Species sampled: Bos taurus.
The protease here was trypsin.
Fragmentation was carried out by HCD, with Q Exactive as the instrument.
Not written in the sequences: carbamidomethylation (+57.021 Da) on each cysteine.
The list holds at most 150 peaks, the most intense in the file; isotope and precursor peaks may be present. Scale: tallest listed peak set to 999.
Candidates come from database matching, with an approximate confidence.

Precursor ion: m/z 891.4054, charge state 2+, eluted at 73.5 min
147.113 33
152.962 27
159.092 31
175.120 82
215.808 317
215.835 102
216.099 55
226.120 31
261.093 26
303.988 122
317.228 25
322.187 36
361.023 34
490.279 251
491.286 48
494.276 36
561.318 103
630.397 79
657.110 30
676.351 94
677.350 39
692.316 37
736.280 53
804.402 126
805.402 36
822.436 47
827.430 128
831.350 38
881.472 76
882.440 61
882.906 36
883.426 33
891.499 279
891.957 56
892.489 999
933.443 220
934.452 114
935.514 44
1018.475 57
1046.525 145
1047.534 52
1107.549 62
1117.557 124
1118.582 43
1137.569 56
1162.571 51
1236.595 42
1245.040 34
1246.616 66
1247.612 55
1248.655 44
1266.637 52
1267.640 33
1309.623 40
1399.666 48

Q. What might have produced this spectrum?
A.
* GDFSEEALEQDAPAFR (confidence 99%)

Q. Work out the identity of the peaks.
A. y1 175.120; y2 322.187; y4 490.279; y4 isotope 491.286; y5 561.318; y6 676.351; y6 isotope 677.350; b7 736.280; y7 804.402; y7 isotope 805.402; b8-18 831.350; prec-17(2+) 882.906; y8 933.443; y8 isotope 934.452; y9 1046.525; y9 isotope 1047.534; y10 1117.557; y11 1246.616; y11 isotope 1247.612

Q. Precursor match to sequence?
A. Calculated m/z 891.4025 implies an error of +3.3 ppm.

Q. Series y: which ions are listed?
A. y1, y2, y4, y5, y6, y7, y8, y9, y10 and y11.

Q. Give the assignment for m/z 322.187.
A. What appears at m/z 322.187 is y2, namely the last 2 residues (FR), charge 1+.

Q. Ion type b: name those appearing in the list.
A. b7.